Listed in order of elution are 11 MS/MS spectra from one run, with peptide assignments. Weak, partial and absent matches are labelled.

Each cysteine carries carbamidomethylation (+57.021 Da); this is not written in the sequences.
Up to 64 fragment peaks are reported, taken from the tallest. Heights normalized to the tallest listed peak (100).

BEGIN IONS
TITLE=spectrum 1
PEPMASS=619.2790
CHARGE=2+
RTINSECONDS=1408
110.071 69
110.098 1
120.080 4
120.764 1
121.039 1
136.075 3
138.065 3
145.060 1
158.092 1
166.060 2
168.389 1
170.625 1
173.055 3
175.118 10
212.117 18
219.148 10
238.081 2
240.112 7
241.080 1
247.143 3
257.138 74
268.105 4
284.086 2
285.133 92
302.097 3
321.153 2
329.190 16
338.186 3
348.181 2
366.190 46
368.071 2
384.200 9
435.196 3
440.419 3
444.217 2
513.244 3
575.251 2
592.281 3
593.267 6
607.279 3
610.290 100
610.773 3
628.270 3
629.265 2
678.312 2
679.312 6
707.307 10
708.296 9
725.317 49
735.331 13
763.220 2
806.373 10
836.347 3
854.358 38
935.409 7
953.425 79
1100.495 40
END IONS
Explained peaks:
110.071: imm H
120.080: imm F
136.075: imm Y
145.060: internal N(+0.98)G-CO
158.092: y1-NH3
173.055: internal N(+0.98)G
175.118: y1
219.148: internal FV-CO
247.143: internal FV
257.138: a2
284.086: internal EN(+0.98)G-H2O
285.133: b2
302.097: internal EN(+0.98)G
321.153: y2-NH3
366.190: b3-H2O
384.200: b3
435.196: y3-NH3
513.244: b4
592.281: y5-H2O
593.267: y5-NH3
610.290: y5
628.270: b5
707.307: y6-H2O
708.296: y6-NH3
725.317: y6
836.347: y7-H2O
854.358: y7
935.409: y8-H2O
953.425: y8
1100.495: y9
Match: HFVEN(+0.98)GTNYR
Conf.: very high
Alternative assignments: none close
Modified residues: deamidation on N5
Chemical formula: C54H76N16O18
Calculated monoisotopic mass: 1236.5524 Da
Bonds covered: 6 of 9
Order not shown by the fragments: G6-Y9

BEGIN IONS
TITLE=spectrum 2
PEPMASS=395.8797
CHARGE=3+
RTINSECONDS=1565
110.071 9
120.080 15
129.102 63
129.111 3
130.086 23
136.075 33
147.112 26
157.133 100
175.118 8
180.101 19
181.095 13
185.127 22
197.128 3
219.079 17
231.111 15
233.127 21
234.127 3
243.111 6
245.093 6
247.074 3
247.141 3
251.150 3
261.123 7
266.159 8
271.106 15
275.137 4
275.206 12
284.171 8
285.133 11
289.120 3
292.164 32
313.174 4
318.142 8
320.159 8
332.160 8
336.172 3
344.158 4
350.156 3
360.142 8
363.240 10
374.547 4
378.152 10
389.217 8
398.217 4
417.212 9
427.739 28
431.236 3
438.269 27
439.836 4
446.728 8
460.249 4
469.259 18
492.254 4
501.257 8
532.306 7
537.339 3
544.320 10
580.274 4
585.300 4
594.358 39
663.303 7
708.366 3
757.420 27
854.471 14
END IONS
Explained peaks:
129.102: y1-H2O
130.086: y1-NH3
136.075: imm Y
147.112: y1
157.133: a2
185.127: b2
245.093: internal M(+15.99)P
261.123: internal IM(+15.99)
275.206: y2
292.164: internal YK
318.142: internal PYG
320.159: internal YGV
332.160: b3
374.547: precursor-CH4SO^3+
417.212: internal PYGV
427.739: y7^2+
438.269: y3
469.259: y8-CH4SO^2+
501.257: y8^2+
537.339: y4
580.274: internal PYGVY
585.300: b6-CH4SO
594.358: y5
708.366: internal PYGVYK
757.420: y6
854.471: y7
Match: AIM(+15.99)PYGVYKK
Conf.: very high
Alternative assignments: none close
Modified residues: oxidation on M3
Chemical formula: C56H88N12O14S
Calculated monoisotopic mass: 1184.6264 Da
Bonds covered: 8 of 9
Order not shown by the fragments: A1-I2

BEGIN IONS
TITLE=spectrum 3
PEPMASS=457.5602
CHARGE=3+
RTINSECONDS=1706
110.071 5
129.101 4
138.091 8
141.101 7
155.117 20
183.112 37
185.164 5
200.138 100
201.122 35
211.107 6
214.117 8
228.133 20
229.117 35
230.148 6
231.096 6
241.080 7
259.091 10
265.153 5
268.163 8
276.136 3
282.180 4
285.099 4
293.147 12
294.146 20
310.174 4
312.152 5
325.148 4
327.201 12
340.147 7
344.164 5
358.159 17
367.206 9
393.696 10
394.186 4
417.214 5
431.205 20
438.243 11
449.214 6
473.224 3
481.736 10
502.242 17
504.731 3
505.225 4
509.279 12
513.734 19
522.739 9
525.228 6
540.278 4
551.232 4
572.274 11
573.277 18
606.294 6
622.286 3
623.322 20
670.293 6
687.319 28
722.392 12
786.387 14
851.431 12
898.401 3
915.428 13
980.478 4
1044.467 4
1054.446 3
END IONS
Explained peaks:
110.071: imm H
129.101: y1-H2O
200.138: a2
201.122: internal VE-CO
211.107: b2-NH3
214.117: internal VN
228.133: b2
229.117: internal VE
230.148: y2-CH4SO
231.096: internal EE-CO
241.080: internal EE-H2O
259.091: internal EE
276.136: y2-H2O
285.099: internal HM(+15.99)
294.146: y2
310.174: b3-NH3
327.201: b3
340.147: internal VEE-H2O
344.164: y6^2+
358.159: internal VEE
367.206: y3-CH4SO
393.696: y7^2+
431.205: y3
438.243: y4-CH4SO
449.214: y8-H2O^2+
502.242: y4
509.279: y5-CH4SO
513.734: y9-H2O^2+
522.739: y9^2+
540.278: y10-CH4SO^2+
572.274: y10^2+
573.277: y5
623.322: y6-CH4SO
670.293: y6-NH3
687.319: y6
722.392: y7-CH4SO
786.387: y7
851.431: y8-CH4SO
898.401: y8-NH3
915.428: y8
980.478: y9-CH4SO
1044.467: y9
Match: NLVEEVNAAHM(+15.99)K
Conf.: very high
Alternative assignments: none close
Modified residues: oxidation on M11
Chemical formula: C57H95N17O20S
Calculated monoisotopic mass: 1369.6660 Da
Bonds covered: 9 of 11
Order not shown by the fragments: N1-L2, M11-K12

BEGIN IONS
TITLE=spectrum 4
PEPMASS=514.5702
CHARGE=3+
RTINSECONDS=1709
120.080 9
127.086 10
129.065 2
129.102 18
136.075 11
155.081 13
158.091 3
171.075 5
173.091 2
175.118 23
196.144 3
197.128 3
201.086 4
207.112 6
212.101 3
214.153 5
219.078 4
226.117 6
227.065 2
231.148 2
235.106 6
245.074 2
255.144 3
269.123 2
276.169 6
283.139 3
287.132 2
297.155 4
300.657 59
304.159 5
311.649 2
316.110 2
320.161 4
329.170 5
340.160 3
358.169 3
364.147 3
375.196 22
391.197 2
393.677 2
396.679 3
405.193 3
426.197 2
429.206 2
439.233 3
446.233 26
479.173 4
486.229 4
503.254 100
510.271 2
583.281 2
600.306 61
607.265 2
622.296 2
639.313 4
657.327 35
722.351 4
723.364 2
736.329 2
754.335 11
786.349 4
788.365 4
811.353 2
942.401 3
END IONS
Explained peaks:
120.080: imm F
127.086: internal GP-CO
129.065: internal GA
136.075: imm Y
155.081: internal GP
158.091: y1-NH3
173.091: internal AE-CO
175.118: y1
201.086: internal AE
207.112: internal YA-CO
212.101: internal GPG
226.117: internal PGA
227.065: internal ED-H2O
235.106: internal YA
245.074: internal ED
276.169: b2
283.139: internal GPGA
287.132: y2-NH3
297.155: internal PGAA
300.657: y6^2+
304.159: y2
311.649: b5-NH3^2+
316.110: internal AED
320.161: b5^2+
329.170: y7^2+
358.169: y3-NH3
364.147: internal YAE
375.196: y3
426.197: internal PGAAE
429.206: y4-NH3
439.233: b3
446.233: y4
479.173: internal YAED
486.229: y5-NH3
503.254: y5
510.271: b4
583.281: y6-NH3
600.306: y6
639.313: b5
657.327: y7
736.329: b6-H2O
754.335: b6
788.365: y8
942.401: b8
Match: FKYAEDMGPGAAER
Conf.: very high
Alternative assignments: none close
Modified residues: none
Chemical formula: C67H100N18O22S
Calculated monoisotopic mass: 1540.6980 Da
Bonds covered: 12 of 13
Order not shown by the fragments: F1-K2

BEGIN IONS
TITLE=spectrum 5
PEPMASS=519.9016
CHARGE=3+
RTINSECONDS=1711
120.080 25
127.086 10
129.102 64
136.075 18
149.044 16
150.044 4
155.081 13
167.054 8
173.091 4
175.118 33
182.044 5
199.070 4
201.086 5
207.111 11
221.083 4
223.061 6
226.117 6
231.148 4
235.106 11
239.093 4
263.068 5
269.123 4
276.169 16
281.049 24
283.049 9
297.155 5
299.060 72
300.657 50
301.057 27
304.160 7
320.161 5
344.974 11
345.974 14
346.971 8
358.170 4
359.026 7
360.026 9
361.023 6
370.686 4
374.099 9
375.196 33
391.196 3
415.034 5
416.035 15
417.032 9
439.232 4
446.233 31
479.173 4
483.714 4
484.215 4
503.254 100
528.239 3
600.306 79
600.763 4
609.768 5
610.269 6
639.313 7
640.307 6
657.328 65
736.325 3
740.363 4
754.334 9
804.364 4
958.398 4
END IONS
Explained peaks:
120.080: imm F
127.086: internal GP-CO
136.075: imm Y
155.081: internal GP
173.091: internal AE-CO
175.118: y1
201.086: internal AE
207.111: internal YA-CO
226.117: internal PGA
235.106: internal YA
263.068: internal DM(+15.99)
276.169: b2
297.155: internal PGAA
300.657: y6^2+
304.160: y2
320.161: b5^2+
358.170: y3-NH3
375.196: y3
439.232: b3
446.233: y4
479.173: internal YAED
503.254: y5
600.306: y6
639.313: b5
640.307: y7-NH3
657.328: y7
736.325: b6-H2O
740.363: y8-CH4SO
754.334: b6
804.364: y8
958.398: b8
Match: FKYAEDM(+15.99)GPGAAER
Conf.: very high
Alternative assignments: none close
Modified residues: oxidation on M7
Chemical formula: C67H100N18O23S
Calculated monoisotopic mass: 1556.6929 Da
Bonds covered: 11 of 13
Order not shown by the fragments: F1-K2, A4-E5

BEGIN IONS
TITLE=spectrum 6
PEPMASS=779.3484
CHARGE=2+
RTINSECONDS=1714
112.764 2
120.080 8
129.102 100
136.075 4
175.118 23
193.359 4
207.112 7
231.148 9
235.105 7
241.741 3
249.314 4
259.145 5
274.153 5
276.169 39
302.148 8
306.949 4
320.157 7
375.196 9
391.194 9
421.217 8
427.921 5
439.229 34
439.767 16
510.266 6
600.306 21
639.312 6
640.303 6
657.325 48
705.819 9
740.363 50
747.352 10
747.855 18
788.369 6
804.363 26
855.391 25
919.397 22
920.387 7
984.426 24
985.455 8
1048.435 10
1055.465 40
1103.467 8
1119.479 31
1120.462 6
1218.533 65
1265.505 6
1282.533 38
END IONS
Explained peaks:
120.080: imm F
136.075: imm Y
175.118: y1
207.112: internal YA-CO
235.105: internal YA
259.145: b2-NH3
276.169: b2
375.196: y3
421.217: b3-H2O
439.229: b3
510.266: b4
600.306: y6
639.312: b5
640.303: y7-NH3
657.325: y7
705.819: y13^2+
740.363: y8-CH4SO
747.352: precursor-CH4SO^2+
804.363: y8
855.391: y9-CH4SO
919.397: y9
1048.435: y10
1055.465: b9
1119.479: y11
1218.533: y12-CH4SO
1265.505: y12-NH3
1282.533: y12
Match: FKYAEDM(+15.99)GPGAAER
Conf.: very high
Alternative assignments: none close
Modified residues: oxidation on M7
Chemical formula: C67H100N18O23S
Calculated monoisotopic mass: 1556.6929 Da
Bonds covered: 11 of 13
Order not shown by the fragments: G10-A11, A12-E13

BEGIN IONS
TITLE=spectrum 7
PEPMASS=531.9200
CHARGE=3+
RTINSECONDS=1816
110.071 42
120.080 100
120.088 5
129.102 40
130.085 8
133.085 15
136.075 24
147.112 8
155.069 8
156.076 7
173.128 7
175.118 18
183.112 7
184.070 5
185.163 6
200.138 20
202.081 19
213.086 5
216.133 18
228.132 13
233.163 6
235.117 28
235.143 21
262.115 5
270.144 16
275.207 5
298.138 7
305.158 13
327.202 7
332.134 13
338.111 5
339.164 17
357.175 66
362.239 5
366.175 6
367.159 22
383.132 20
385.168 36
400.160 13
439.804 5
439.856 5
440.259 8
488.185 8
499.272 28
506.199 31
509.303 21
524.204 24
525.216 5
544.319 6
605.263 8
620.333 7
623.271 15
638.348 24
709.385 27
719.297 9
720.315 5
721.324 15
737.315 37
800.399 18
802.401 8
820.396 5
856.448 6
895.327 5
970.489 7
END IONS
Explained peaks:
110.071: imm H
120.080: imm F
129.102: y1-H2O
130.085: y1-NH3
147.112: y1
213.086: internal PD
216.133: internal SK
235.117: b2
262.115: internal NF
275.207: y2
332.134: b3-H2O
362.239: y3
506.199: b5-H2O
509.303: y4
524.204: b5
605.263: b6-H2O
620.333: y5-H2O
623.271: b6
638.348: y5
709.385: y6
719.297: b7-H2O
737.315: b7
856.448: y7
970.489: y8
Match: HPDSSVNFAEFSKK picked at isotope +1
Conf.: moderate
Alternative assignments: HPDSSVN(+0.98)FAEFSKK [very low]
Deamidation and a 13C precursor both add about 1 Da.

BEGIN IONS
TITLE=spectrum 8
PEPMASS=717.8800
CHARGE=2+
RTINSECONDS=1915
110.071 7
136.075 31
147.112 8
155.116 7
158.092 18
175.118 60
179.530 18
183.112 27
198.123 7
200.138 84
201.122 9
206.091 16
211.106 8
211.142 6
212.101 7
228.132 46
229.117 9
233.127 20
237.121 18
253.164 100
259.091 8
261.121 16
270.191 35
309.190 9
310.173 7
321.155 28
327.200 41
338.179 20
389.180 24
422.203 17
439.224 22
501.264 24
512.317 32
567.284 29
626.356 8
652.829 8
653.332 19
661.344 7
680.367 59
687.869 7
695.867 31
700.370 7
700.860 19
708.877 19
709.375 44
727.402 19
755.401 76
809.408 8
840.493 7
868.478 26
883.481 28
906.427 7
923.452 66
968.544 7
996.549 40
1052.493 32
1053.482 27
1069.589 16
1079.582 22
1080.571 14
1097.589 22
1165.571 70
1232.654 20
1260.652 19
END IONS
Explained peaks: no assignments
Match: no peptide assigned

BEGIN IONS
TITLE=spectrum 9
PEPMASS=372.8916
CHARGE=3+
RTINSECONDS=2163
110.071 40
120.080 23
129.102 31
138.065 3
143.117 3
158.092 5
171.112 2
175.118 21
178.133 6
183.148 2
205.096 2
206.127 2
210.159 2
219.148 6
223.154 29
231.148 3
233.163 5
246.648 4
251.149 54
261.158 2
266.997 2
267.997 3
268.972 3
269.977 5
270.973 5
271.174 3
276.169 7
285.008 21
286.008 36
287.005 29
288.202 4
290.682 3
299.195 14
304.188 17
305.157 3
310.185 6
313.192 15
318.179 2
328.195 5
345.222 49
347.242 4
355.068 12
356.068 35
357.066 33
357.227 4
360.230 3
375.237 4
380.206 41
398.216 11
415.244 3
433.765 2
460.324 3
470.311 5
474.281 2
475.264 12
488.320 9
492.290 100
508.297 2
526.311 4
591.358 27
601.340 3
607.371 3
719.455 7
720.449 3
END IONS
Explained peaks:
110.071: imm H
120.080: imm F
143.117: internal GI-CO
158.092: y1-NH3
171.112: internal GI
175.118: y1
205.096: internal FG
223.154: a2
233.163: internal LF-CO
246.648: y4^2+
251.149: b2
261.158: internal LF
271.174: y2-NH3
276.169: internal FK
288.202: y2
304.188: b5-H2O^2+
313.192: b5^2+
318.179: internal FGI
328.195: y3-NH3
345.222: y3
360.230: y6^2+
375.237: internal FKV
380.206: b3-H2O
398.216: b3
433.765: y7^2+
474.281: y4-H2O
475.264: y4-NH3
488.320: internal LFKV
492.290: y4
508.297: b4-H2O
526.311: b4
591.358: y5
607.371: b5-H2O
719.455: y6
Match: HLFKVFGIR
Conf.: very high
Alternative assignments: none close
Modified residues: none
Chemical formula: C55H85N15O10
Calculated monoisotopic mass: 1115.6604 Da
Bonds covered: 7 of 8
Order not shown by the fragments: H1-L2

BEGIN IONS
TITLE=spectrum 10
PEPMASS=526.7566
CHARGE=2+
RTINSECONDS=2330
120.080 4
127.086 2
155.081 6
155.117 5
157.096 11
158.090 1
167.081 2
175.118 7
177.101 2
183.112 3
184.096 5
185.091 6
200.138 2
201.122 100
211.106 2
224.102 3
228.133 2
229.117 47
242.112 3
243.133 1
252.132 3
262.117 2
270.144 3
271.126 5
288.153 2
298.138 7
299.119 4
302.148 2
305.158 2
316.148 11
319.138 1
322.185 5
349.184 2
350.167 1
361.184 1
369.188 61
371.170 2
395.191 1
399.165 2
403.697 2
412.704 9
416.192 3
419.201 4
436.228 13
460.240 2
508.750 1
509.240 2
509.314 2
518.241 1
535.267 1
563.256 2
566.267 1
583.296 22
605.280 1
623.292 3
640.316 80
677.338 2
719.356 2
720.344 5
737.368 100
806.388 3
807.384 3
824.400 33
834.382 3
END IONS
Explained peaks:
120.080: imm F
127.086: internal PG-CO
155.081: internal PG
157.096: internal SP-CO
158.090: y1-NH3
167.081: internal SP-H2O
175.118: y1
185.091: internal SP
201.122: a2
211.106: b2-H2O
224.102: internal SPG-H2O
229.117: b2
242.112: internal SPG
262.117: internal FN
288.153: a3
298.138: b3-H2O
299.119: b3-NH3
302.148: internal PGF
305.158: y2-NH3
316.148: b3
319.138: internal GFN
322.185: y2
369.188: y6^2+
395.191: b4-H2O
403.697: y7-H2O^2+
412.704: y7^2+
416.192: internal PGFN
419.201: y3-NH3
436.228: y3
460.240: y8-H2O^2+
518.241: precursor-NH3^2+
563.256: internal PGFNF
566.267: y4-NH3
583.296: y4
623.292: y5-NH3
640.316: y5
720.344: y6-NH3
737.368: y6
806.388: y7-H2O
824.400: y7
Match: N(+0.98)LSPGFNFR
Conf.: very high
Alternative assignments: none close
Modified residues: deamidation on N1
Chemical formula: C48H69N13O14
Calculated monoisotopic mass: 1051.5087 Da
Bonds covered: 7 of 8
Order not shown by the fragments: N1-L2

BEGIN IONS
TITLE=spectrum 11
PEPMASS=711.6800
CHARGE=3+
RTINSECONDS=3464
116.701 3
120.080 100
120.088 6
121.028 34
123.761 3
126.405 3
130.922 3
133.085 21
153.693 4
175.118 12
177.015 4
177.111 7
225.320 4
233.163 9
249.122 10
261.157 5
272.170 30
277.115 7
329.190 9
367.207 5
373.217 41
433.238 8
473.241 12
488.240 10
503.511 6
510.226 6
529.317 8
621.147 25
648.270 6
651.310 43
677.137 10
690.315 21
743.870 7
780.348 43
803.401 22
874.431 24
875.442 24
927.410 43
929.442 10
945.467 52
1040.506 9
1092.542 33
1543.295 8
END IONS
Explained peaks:
120.080: imm F
175.118: y1
233.163: internal FL-CO
249.122: internal FE-CO
261.157: internal FL
272.170: y2
277.115: internal FE
373.217: y3
473.241: b8^2+
488.240: y4
651.310: y5
690.315: b5
780.348: y6
803.401: b6
874.431: b7
927.410: y7
945.467: b8
1040.506: y8
1092.542: b9
Match: RFQEELAAFLFEYDTPR picked at isotope +1
Conf.: high
Alternative assignments: none close
Modified residues: none
Chemical formula: C99H142N24O29
Calculated monoisotopic mass: 2131.0375 Da
Bonds covered: 12 of 16
Order not shown by the fragments: R1-E5

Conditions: Taxon: Homo sapiens. The digestion used trypsin. Fragmentation was carried out by HCD.